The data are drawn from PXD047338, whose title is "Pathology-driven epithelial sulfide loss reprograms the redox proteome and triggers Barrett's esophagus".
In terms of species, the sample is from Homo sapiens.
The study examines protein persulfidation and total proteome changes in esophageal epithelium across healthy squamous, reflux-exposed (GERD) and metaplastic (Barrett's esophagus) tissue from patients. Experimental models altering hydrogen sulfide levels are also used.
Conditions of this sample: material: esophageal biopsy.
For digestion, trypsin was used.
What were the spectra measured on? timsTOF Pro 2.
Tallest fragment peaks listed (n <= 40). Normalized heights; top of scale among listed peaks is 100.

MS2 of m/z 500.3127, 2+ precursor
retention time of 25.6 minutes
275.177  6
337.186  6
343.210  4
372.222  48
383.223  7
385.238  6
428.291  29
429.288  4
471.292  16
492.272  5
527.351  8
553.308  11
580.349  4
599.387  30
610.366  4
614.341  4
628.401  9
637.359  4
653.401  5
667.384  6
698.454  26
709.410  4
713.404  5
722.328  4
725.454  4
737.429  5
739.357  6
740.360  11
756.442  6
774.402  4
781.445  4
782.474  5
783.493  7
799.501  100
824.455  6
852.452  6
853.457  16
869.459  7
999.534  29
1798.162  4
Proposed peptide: TVTVKVPQK, probability 99%
Chemical formula: C45H82N12O13; Calculated monoisotopic mass: 998.6124 Da; Error: -1.6 ppm; Cleavages seen: 6 of 8; Protein's organism: Homo sapiens; Precursor neutral mass: 998.611 Da; Order not shown by the fragments: T1-V2, Q8-K9
Matched peaks: y3 372.222, y4 471.292, y5 599.387, y6 698.454, y7 799.501, b6 628.401, b7 725.454, y7-17 782.474